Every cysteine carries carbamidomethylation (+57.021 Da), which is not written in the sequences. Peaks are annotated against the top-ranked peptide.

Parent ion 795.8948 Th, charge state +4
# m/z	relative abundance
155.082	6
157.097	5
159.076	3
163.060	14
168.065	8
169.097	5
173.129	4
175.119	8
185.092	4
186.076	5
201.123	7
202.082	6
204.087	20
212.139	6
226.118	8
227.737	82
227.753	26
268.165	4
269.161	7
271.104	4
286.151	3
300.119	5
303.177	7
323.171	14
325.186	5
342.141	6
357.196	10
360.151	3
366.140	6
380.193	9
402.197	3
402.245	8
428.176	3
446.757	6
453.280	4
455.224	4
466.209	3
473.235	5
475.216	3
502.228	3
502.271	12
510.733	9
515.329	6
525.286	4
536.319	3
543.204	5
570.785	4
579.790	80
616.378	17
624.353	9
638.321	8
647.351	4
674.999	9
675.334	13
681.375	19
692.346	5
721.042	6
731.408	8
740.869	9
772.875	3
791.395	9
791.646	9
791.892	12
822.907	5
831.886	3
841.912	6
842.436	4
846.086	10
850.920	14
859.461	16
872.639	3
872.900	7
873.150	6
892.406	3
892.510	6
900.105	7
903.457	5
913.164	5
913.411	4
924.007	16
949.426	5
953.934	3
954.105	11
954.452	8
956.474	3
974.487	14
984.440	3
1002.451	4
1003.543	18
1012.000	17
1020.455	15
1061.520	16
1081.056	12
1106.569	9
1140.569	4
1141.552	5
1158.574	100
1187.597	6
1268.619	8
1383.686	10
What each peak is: 155.082 is internal GP | 157.097 is internal VG | 159.076 is internal SA | 169.097 is internal AP | 173.129 is a2+ | 175.119 is y1+ | 185.092 is internal PS | 201.123 is b2+ | 202.082 is internal SN | 226.118 is internal PQ | 268.165 is internal PAV | 286.151 is y2-NH3+ | 300.119 is internal PSD | 303.177 is y2+ | 323.171 is internal PPQ | 325.186 is internal PAVG | 357.196 is y6-H2O++ | 360.151 is internal SNSA | 380.193 is internal GPPQ | 402.197 is b4+ | 402.245 is y3+ | 428.176 is internal QPSD | 455.224 is b5-H2O+ | 473.235 is b5+ | 515.329 is y4+ | 525.286 is internal PMKPA | 543.204 is internal PSDQD | 570.785 is y10-H2O++ | 579.790 is y10++ | 616.378 is y5+ | 624.353 is internal PMKPAV | 692.346 is y12++ | 721.042 is y20+++ | 731.408 is y6+ | 740.869 is y13++ | 772.875 is b17++ | 791.395 is parent-H2O++++ | 791.646 is parent-NH3++++ | 791.892 is parent-NH3++++ 13C | 841.912 is b19-H2O++ | 842.436 is y7-NH3+ | 850.920 is b19++ | 859.461 is y7+ | 892.406 is b10+ | 903.457 is y27+++ | 949.426 is b11+ | 956.474 is y8-H2O+ | 974.487 is y8+ | 1002.451 is b12-H2O+ | 1012.000 is b22++ | 1020.455 is b12+ | 1061.520 is y9+ | 1081.056 is y20++ | 1140.569 is y10-H2O+ | 1141.552 is y10-NH3+ | 1158.574 is y10+ | 1268.619 is y11-H2O+ | 1383.686 is y12+
Best candidate: ISNSASSSGTGAPMKPAVGPPQPSDQDTLVQR [99%]
Formula: C132H218N40O49S
Calculated mass: 3179.5517 Da
Error: -0.5 ppm
Cleavages seen: 19 of 31
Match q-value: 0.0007

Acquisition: For digestion, trypsin was used. Fragmentation = HCD.